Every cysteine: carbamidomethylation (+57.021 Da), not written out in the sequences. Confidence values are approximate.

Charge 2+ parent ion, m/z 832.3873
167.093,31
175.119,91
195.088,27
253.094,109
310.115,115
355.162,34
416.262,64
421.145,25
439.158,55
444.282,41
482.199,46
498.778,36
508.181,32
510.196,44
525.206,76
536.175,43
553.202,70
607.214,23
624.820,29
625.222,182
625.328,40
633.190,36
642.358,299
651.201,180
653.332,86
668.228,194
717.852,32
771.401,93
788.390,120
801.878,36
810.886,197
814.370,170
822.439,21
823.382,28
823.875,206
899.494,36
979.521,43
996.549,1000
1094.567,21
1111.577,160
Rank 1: [+43.0058]-GEEGHDPKEPEQLR
Confidence: confident, 99%
Formula: C68H106N22O27
Matched intensity: 71%
Backbone bonds with an ion: 10 of 13
Protein: Heterogeneous nuclear ribonucleoprotein A3 (HNRNPA3, P51991)
Position in protein: 22-35
Species: Homo sapiens
Observed mass: 1662.760 Da
Order not fixed by the main ion series: G1-E2, P10-E11, Q12-L13
Fragment ions:
y(8)+: 996.549
y(5)+: 642.358
p-NH3++: 823.875
b(6)+: 668.228
y(9)+: 1111.577
GHD internal: 310.115
HD internal: 253.094
y(6)+: 771.401
y(1)+: 175.119
y(11)++: 653.332
a(5)+: 525.206
b(5)+: 553.202
y(3)+: 416.262
EGHD internal: 439.158
y(8)-NH3+: 979.521
y(5)-NH3+: 625.328
y(8)++: 498.778
y(7)+: 899.494
PEQ internal: 355.162
y(12)++: 717.852
GH-CO internal: 167.093
y(10)++: 624.820
p-H2O++: 823.382
GH internal: 195.088

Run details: Origin (species): Homo sapiens. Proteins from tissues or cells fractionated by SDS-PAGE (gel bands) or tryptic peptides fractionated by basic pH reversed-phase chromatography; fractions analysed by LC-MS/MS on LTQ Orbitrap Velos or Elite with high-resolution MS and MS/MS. Sample details: clinical group: histologically normal; time: adult; material: monocytes; extract: basic reversed-phase peptide fractionation; method: basic reversed-phase fractionation, LTQ Orbitrap Elite; fraction: 02. enzyme=trypsin. Precursors were fragmented using HCD.